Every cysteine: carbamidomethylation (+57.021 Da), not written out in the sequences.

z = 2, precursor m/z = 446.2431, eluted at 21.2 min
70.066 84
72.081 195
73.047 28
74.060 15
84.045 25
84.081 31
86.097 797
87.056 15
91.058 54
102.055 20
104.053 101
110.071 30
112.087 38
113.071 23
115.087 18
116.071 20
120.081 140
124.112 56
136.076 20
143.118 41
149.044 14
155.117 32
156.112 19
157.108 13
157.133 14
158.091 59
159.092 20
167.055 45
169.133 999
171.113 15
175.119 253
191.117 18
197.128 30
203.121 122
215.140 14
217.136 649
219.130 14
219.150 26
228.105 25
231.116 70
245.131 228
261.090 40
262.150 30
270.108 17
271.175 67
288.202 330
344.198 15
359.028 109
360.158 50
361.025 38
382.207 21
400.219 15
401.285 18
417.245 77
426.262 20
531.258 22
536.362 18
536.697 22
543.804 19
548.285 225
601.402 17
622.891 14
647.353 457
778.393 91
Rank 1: LMVMEIR - very high
Molecular formula: C38H70N10O10S2
Monoisotopic mass: 890.4718 Da
Precursor error: -0.1 ppm
Share of listed intensity explained: 64%
Backbone bonds with an ion: 6 of 6
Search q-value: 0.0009
Protein match: Proteasome activator complex subunit 1 (Psme1, P97371)
Location: 214-220
Protein's organism: Mus musculus
Neutral mass: 890.472 Da
Residues the ladder does not order: none
Annotated peaks:
immonium V	72.08
immonium E-H2O	84.05
immonium L/I	86.10
immonium E	102.06
immonium M	104.05
immonium R-NH3	112.09
y1-H2O	157.11
y1-NH3	158.09
y1	175.12
int(MV-CO)	203.12
a2	217.14
int(MV)	231.12
b2	245.13
int(ME)	261.09
y2-NH3	271.18
y2	288.20
b3	344.20
int(VME)	360.16
y3-NH3	400.22
y3	417.25
y4-NH3	531.26
y4	548.29
y5	647.35
y6	778.39

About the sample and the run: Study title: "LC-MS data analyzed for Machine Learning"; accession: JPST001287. The sample is from Mus musculus. Conditions of this sample: strain: C57BL/6; material: liver; health: healthy adult male; extract: tryptic and Lys-C peptides; mix: light and heavy dimethyl-labelled liver digest 1:1. Peptides were generated by digestion with trypsin. The instrument in this experiment was Q Exactive.